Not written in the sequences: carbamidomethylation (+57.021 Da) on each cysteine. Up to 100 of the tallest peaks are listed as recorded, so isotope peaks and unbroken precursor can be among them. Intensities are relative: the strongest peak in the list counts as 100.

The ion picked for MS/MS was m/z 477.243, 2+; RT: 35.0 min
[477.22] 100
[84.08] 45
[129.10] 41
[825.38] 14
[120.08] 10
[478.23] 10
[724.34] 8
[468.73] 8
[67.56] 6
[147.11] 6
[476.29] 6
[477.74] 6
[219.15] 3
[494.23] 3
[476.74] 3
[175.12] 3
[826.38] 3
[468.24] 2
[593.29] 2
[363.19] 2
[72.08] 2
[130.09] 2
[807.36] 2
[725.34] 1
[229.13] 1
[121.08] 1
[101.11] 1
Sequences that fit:
- KTMVMSEK [99%]
Mods: none; Calculated monoisotopic mass: 952.4722 Da; Cleavages seen: 6 of 7; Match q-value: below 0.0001; Residues whose order the peaks leave open: S6-E7
Peak assignments: 147.11: y1, 363.19: y3, 494.23: y4, 593.29: y5, 724.34: y6, 825.38: y7, 129.10: y1-H2O, 130.09: y1-NH3, 101.11: a1, 468.24: parent-H2O++, 468.73: parent-NH3++, 72.08: Imm-V, 84.08: Imm-K-NH3, 725.34: y6 13C, 826.38: y7 13C

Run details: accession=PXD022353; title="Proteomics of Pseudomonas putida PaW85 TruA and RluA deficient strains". The sample originates from Pseudomonas putida KT2440. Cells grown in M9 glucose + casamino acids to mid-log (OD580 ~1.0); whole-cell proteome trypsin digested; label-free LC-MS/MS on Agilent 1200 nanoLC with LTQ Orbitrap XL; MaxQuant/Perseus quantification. Sample details: strain: PaW85 (KT2440 isogenic); material: whole cells; genotype: rluA deletion; medium: M9 glucose + casamino acids; time: mid-log phase. Proteolytic enzyme: trypsin. Run on LTQ Orbitrap XL.